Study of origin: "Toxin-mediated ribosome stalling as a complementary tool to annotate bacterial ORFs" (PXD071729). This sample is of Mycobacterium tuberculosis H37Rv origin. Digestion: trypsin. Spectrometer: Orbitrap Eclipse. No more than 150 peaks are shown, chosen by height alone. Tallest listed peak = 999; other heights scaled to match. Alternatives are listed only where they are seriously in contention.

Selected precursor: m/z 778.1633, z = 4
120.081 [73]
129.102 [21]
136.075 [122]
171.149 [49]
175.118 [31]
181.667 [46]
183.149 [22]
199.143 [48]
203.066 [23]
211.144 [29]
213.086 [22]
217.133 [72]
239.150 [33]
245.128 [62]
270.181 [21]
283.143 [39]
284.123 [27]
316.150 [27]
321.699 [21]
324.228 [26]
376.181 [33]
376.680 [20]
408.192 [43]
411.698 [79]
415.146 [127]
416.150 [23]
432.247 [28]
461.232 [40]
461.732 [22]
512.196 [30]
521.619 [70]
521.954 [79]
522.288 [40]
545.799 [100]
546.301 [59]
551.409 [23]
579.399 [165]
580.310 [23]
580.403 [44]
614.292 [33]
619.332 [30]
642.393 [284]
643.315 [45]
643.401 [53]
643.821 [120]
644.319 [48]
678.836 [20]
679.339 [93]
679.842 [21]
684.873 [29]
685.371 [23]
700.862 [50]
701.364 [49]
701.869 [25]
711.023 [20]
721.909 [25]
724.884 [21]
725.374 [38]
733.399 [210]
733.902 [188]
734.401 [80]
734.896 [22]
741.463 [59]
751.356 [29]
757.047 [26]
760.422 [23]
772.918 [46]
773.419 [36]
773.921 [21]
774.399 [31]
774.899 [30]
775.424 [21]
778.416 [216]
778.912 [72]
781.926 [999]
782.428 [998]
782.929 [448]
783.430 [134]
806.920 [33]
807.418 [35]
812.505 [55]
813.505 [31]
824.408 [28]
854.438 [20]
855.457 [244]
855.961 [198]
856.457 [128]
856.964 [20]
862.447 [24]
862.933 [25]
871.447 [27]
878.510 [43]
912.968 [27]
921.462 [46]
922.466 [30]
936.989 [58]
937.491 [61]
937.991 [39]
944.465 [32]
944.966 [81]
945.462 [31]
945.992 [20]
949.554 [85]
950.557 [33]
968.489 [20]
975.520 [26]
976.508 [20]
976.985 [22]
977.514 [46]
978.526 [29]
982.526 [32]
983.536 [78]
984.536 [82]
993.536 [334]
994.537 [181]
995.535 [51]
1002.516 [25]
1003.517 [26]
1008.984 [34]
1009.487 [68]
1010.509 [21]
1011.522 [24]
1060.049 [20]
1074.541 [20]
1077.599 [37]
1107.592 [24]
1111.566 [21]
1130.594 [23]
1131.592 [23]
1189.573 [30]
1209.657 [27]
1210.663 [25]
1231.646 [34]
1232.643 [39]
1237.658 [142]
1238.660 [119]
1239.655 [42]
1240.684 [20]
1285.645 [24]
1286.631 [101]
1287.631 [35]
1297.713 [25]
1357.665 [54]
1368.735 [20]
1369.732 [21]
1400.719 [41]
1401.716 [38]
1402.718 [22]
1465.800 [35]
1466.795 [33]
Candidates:
#1 VRPLLPSDDPFYFPPAGYQHAVPGTVLR (0.99)
Chemical formula: C147H217N37O38
Calculated mass: 3108.6185 Da
Error: +1.8 ppm
Intensity explained: 73%
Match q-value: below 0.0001
Protein match: Probable inactive lipase Rv1592c (Rv1592c, P9WK89)
Protein positions: 28-55
Observed mass: 3108.624 Da
Residues the ladder does not order: V1-L5, P6-D8, Y18-Q19, P23-L27
Marked peaks: 120.081 = b2-17(2+) | 136.075 = immonium Y | 175.118 = y1 | 183.149 = int. PL-28 | 203.066 = int. SD | 211.144 = int. PL | 213.086 = int. DP | 217.133 = int. PF-28 | 239.150 = b2-17 | 245.128 = int. PF | 321.699 = y6(2+) | 324.228 = int. PLL | 408.192 = int. PFY | 415.146 = int. PSDD | 416.150 = int. PSDD M+1 | 512.196 = int. PSDDP | 521.619 = y15(3+) | 521.954 = y15(3+) M+1 | 522.288 = y15(3+) M+2 | 545.799 = b10(2+) | 546.301 = b10(2+) M+1 | 579.399 = b5 | 580.403 = b5 M+1 | 614.292 = int. PPAGYQ | 619.332 = b11(2+) | 642.393 = y6 | 643.401 = y6 M+1 | 684.873 = y13(2+) | 685.371 = y13(2+) M+1 | 700.862 = b12(2+) | 701.364 = b12(2+) M+1 | 701.869 = b12(2+) M+2 | 724.884 = y14-17(2+) | 733.399 = y14(2+) | 733.902 = y14(2+) M+1 | 734.401 = y14(2+) M+2 | 734.896 = y14(2+) M+3 | 741.463 = y7 | 772.918 = y15-18(2+) | 773.419 = y15-18(2+) M+1 | 773.921 = y15-18(2+) M+2 | 774.399 = b13(2+) | 774.899 = b13(2+) M+1 | 781.926 = y15(2+) | 782.428 = y15(2+) M+1 | 782.929 = y15(2+) M+2 | 783.430 = y15(2+) M+3 | 812.505 = y8 | 813.505 = y8 M+1 | 855.457 = y16(2+) | 855.961 = y16(2+) M+1 | 856.457 = y16(2+) M+2 | 856.964 = y16(2+) M+3 | 862.447 = b15-18(2+) | 862.933 = b15-17(2+) | 871.447 = b15(2+) | 878.510 = b8 | 936.989 = y17(2+) | 937.491 = y17(2+) M+1 | 937.991 = y17(2+) M+2 | 949.554 = y9 | 950.557 = y9 M+1 | 975.520 = b9-18 | 976.508 = b9-17 | 993.536 = b9 | 994.537 = b9 M+1 | 995.535 = b9 M+2 | 1209.657 = a11 | 1210.663 = a11 M+1 | 1237.658 = b11 | 1238.660 = b11 M+1 | 1239.655 = b11 M+2 | 1240.684 = y11 | 1297.713 = y12 | 1368.735 = y13 | 1369.732 = y13 M+1 | 1400.719 = b12 | 1401.716 = b12 M+1 | 1402.718 = b12 M+2 | 1465.800 = y14 | 1466.795 = y14 M+1